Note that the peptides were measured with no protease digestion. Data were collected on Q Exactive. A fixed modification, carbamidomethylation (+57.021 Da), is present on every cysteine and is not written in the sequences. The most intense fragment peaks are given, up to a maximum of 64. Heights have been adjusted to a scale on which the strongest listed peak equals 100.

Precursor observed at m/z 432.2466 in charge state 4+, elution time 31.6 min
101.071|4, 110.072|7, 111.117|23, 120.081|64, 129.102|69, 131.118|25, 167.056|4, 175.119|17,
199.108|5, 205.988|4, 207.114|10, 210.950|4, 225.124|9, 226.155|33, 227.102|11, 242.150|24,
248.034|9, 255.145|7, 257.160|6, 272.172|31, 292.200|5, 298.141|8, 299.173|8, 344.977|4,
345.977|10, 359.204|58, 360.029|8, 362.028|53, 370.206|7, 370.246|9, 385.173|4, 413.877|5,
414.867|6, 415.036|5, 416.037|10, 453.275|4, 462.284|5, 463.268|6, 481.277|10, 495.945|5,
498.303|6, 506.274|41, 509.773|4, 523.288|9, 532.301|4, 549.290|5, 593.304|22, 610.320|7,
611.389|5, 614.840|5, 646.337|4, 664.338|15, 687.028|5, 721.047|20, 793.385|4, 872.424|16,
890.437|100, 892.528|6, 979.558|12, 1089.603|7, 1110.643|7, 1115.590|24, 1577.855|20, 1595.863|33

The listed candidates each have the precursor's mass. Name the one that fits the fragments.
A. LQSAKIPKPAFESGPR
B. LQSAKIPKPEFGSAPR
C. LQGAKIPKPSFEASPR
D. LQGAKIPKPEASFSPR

It's D: LQGAKIPKPEASFSPR.

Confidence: 99%
Peak annotations: 890.437: y8 | 120.081: Imm-F | 359.204: y3 | 506.274: y4 | 1595.863: y15-NH3 | 226.155: int PK | 272.172: y2 | 242.150: b2 | 1115.590: y10 | 593.304: y5 | 175.119: y1 | 872.424: y8-H2O | 664.338: y6 | 227.102: int PE | 481.277: b5-NH3 | 225.124: b2-NH3 | 370.246: int GAKI | 523.288: int PKPEA | 299.173: b3 | 298.141: int PEA | 255.145: y2-NH3 | 370.206: b4 | 610.320: int PKPEAS | 498.303: b5 | 257.160: int GAK | 611.389: b6 | 199.108: int PE-CO | 549.290: y10-H2O 2+ | 614.840: y11 2+ | 646.337: y6-H2O | 793.385: y7 | 101.071: Imm-Q | 385.173: int PEAS | 509.773: y9 2+